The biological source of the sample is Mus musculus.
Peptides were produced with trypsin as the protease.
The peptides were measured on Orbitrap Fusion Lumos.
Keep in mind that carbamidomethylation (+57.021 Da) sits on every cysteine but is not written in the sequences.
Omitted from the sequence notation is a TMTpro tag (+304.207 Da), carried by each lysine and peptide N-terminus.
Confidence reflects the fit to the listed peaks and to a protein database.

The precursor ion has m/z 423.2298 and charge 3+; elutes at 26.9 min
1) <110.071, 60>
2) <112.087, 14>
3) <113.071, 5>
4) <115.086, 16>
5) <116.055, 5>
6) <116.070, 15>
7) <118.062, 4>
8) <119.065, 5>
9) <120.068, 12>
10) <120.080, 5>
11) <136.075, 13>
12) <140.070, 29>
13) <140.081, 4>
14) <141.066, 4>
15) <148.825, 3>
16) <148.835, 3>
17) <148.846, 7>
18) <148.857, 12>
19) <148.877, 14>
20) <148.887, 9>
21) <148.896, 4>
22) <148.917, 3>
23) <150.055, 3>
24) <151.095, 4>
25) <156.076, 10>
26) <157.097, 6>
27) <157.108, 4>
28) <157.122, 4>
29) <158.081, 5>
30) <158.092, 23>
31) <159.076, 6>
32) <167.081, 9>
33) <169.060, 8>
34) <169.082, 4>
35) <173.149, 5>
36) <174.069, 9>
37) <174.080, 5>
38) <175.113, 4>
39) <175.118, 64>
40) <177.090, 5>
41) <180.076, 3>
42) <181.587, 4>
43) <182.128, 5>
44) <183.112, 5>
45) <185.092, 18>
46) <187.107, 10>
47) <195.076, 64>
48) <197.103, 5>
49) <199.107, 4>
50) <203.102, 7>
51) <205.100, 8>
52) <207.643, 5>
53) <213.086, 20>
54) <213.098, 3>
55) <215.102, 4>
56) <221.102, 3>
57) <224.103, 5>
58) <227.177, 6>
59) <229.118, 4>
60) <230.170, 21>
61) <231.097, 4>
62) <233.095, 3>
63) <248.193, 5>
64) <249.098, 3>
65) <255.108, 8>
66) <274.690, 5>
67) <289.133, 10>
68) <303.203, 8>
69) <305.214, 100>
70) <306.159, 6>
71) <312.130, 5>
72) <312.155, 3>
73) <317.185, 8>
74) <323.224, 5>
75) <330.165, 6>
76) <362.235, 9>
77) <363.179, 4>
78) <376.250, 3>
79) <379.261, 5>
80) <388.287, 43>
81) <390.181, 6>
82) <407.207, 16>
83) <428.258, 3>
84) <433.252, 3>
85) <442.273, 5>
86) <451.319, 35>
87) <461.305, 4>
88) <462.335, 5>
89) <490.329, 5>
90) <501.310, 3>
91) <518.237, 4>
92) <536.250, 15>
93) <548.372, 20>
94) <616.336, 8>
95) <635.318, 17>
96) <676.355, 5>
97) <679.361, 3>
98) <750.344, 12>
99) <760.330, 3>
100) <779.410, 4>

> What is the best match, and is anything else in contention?
GRDVETMR (secure)

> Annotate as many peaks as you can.
y(1) +R = 175.118; y(2) +M = 306.159; y(3) +T = 407.207; y(4) +E = 536.250; y(5) +V = 635.318; y(6) +D = 750.344; b(1) +G = 362.235; b(3)(2+) +RD = 317.185; y(1)-18 = 157.108; y(1)-17 = 158.092; y(2)-17 = 289.133; y(3)-17 = 390.181; y(4)-18 = 518.237; b(2)-17 = 501.310; b(3)-17 = 616.336; immonium R-17 = 112.087; intact tag = 305.214

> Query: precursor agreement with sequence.
Taking 423.2298 as the calculated m/z, the error equals 0.0 ppm.

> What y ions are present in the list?
y1, y2, y3, y4, y5 and y6.

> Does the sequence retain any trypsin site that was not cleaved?
1, on the C-terminal side of R2.

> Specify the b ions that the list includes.
b1 and b3.